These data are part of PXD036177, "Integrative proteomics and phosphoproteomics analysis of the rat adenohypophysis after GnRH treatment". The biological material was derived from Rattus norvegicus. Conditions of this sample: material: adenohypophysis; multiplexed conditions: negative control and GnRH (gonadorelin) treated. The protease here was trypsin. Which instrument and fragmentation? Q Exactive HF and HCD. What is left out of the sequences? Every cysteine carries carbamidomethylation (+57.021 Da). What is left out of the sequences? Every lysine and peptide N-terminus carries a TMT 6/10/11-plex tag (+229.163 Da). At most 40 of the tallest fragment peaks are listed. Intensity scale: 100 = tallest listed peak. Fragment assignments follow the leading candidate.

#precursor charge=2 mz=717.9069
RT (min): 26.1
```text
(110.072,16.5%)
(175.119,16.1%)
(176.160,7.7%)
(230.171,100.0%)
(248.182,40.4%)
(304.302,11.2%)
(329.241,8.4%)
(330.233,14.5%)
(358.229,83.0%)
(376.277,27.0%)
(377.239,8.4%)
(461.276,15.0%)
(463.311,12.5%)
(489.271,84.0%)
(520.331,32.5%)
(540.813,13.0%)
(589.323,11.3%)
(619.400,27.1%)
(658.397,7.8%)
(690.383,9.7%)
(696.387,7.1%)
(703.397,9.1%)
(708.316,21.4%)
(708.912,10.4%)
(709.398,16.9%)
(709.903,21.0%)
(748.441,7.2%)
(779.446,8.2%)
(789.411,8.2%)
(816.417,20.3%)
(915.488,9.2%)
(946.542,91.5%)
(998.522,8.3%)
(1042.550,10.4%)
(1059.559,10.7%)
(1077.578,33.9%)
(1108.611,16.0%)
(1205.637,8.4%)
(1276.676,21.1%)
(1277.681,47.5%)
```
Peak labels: 376.277: y1; 463.311: y2; 520.331: y3; 619.400: y4; 748.441: y5; 946.542: y7; 1077.578: y8; 358.229: b1; 489.271: b2; 816.417: b5; 915.488: b6; 330.233: a1; 461.276: a2; 709.398: prec-NH3^2+; 230.171: tag ion; 709.903: prec-NH3^2+ isotope
What it could be:
1. QMPTEVGSK (0.99)
Mods: only the fixed ones | Elemental formula: C56[13C]8H109N13[15N]2O19S | Calculated monoisotopic mass: 1433.7954 Da | Bond coverage: 7 of 8 | Neutral mass: 1433.799 Da | Stretches of unproven order: P3-T4